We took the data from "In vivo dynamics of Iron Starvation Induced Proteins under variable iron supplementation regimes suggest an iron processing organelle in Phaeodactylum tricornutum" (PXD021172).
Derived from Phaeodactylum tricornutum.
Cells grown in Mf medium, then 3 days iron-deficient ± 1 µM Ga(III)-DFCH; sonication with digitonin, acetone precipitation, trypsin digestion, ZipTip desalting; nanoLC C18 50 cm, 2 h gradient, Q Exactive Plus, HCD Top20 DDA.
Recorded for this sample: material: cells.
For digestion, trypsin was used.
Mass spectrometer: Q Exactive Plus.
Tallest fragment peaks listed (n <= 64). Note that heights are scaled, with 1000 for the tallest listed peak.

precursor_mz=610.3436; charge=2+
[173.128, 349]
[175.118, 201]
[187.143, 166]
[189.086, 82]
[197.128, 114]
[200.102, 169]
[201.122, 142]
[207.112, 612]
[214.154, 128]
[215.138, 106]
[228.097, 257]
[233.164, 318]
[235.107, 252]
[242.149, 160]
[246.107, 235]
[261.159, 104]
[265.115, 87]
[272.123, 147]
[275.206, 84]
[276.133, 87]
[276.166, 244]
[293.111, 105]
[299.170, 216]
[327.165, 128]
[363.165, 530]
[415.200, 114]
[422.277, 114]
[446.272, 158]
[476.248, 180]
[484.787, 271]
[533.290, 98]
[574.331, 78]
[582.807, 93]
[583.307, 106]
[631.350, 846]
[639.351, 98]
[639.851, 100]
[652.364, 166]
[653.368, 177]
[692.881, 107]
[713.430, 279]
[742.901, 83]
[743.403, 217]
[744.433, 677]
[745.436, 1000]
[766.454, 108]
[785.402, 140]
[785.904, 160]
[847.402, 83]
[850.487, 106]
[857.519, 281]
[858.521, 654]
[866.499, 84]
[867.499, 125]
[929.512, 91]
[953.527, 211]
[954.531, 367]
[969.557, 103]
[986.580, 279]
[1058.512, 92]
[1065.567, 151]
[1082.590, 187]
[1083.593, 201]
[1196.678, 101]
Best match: SFQIIGQGLTR
Match probability: 99%
Modified residues: none
Chemical formula: C54H90N16O16
Precursor mass error: +0.5 ppm
Cleavages seen: 8 of 10
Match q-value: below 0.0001
From protein: Acyl-coenzyme A dehydrogenase (PHATRDRAFT_11014, B7FTR6)
Position in protein: 448-458
Measured neutral mass: 1218.673 Da
Assignments:
- y1, 175.12
- a2, 207.11
- b2, 235.11
- y2, 276.17
- internal IGQ, 299.17
- b3, 363.17
- y4, 446.27
- b4, 476.25
- y5, 574.33
- y6, 631.35
- y7, 744.43
- y8, 857.52
Looks chimeric with: SGTVTSTLQSTLTEFKK (3+, m/z 609.99): b3 246.11, y2 275.21, y3 422.28, y5 652.36, y7 866.50, y8 953.53